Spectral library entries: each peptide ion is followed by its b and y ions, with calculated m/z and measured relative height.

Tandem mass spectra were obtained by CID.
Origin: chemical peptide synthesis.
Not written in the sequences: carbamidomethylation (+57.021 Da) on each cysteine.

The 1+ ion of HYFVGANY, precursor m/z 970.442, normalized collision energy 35
296.124=4 y2+
301.130=11 b2+
367.161=2 y3+
424.183=7 y4+
448.198=35 b3+
523.251=14 y5+
547.266=60 b4+
604.288=32 b5+
670.320=62 y6+
675.325=88 b6+
789.368=100 b7+
833.383=21 y7+

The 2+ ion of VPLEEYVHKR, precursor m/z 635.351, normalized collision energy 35
303.214=4 y2+
310.213=1 b3+
439.255=6 b4+
440.273=15 y3+
480.749=4 y7++
537.291=21 y8++
539.341=12 y4+
548.295=1 b9++
568.298=7 b5+
585.817=100 y9++
702.405=18 y5+
731.361=6 b6+
830.429=4 b7+
831.447=21 y6+
960.490=19 y7+
967.488=6 b8+
1073.574=16 y8+
1095.583=12 b9+
1170.627=3 y9+

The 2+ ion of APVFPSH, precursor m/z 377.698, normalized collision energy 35
156.077=4 y1+
169.097=20 b2+
243.109=2 y2+
268.166=13 b3+
293.653=14 y5++
340.162=28 y3+
342.179=100 y6++
415.234=8 b4+
487.230=36 y4+
586.298=48 y5+
599.319=2 b6+
683.351=1 y6+

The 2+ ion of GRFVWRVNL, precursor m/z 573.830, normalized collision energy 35
214.130=25 b2+
344.200=25 y5++
393.735=17 y6++
401.727=75 b6++
451.261=33 b7++
460.267=100 b4+
501.314=17 y4+
646.346=25 b5+
687.394=58 y5+
786.462=58 y6+
933.531=83 y7+